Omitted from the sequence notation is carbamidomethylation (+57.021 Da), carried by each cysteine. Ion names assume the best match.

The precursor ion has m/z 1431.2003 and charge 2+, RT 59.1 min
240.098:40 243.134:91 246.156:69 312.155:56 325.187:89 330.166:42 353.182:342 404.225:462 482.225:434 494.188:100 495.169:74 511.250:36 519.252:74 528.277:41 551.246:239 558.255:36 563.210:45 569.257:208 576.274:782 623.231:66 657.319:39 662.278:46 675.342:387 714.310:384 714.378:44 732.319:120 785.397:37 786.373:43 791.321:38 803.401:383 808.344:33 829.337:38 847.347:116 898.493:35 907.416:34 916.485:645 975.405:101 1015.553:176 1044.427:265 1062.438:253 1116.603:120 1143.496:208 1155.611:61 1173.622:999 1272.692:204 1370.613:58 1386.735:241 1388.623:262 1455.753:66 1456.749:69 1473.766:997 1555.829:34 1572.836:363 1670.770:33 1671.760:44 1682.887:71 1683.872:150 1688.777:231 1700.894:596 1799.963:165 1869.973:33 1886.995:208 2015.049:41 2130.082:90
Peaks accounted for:
246.156: y2 +AR
404.225: y4 +GT
519.252: y5 +D
576.274: y6 +G
675.342: y7 +V
803.401: y8 +Q
916.485: y9 +L
1015.553: y10 +V
1116.603: y11 +T
1173.622: y12 +G
1272.692: y13 +V
1386.735: y14 +N
1473.766: y15 +S
1572.836: y16 +V
1700.894: y17 +Q
1799.963: y18 +V
1886.995: y19 +S
2015.049: y20 +Q
2130.082: y21 +D
240.098: b2 +(pyro)-QQ
353.182: b3 +I
482.225: b4 +E
569.257: b5 +S
732.319: b6 +Y
847.347: b7 +D
975.405: b8 +Q
1062.438: b9 +S
1388.623: b12 +VQV
1688.777: b15 +SNV
785.397: y8-H2O
786.373: y8-NH3
1155.611: y12-H2O
1455.753: y15-H2O
1456.749: y15-NH3
1682.887: y17-H2O
1683.872: y17-NH3
1869.973: y19-NH3
551.246: b5-H2O
714.310: b6-H2O
829.337: b7-H2O
1044.427: b9-H2O
1143.496: b10-H2O
1370.613: b12-H2O
1670.770: b15-H2O
1671.760: b15-NH3
325.187: a3
243.134: internal IE
312.155: internal IES-H2O
330.166: internal IES
494.188: internal SYDQ
495.169: internal ESYD
First choice: (pyro)-QQIESYDQSVQVSNVGTVLQVGDGTAR - confident, 99%
PTMs: cyclisation to pyroglutamate on the N-terminus
Chemical formula: C120H193N35O46
Theoretical neutral mass: 2860.3839 Da
Precursor mass error: +0.8 ppm
Explained intensity: 96%
Bond coverage: 23 of 26
Neutral mass: 2860.386 Da

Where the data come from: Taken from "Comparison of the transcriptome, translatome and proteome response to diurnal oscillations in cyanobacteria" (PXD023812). Derived from Synechocystis sp. PCC 6803 substr. GT-I. Conditions of this sample: strain: PCC 6803 substrain GT-I; material: cells; medium: BG-11; setting: turbidostat photobioreactor, artificial day-night light regime, 7% CO2. The peptides result from digestion with trypsin. The instrument in this experiment was Q Exactive HF; ions were fragmented by HCD.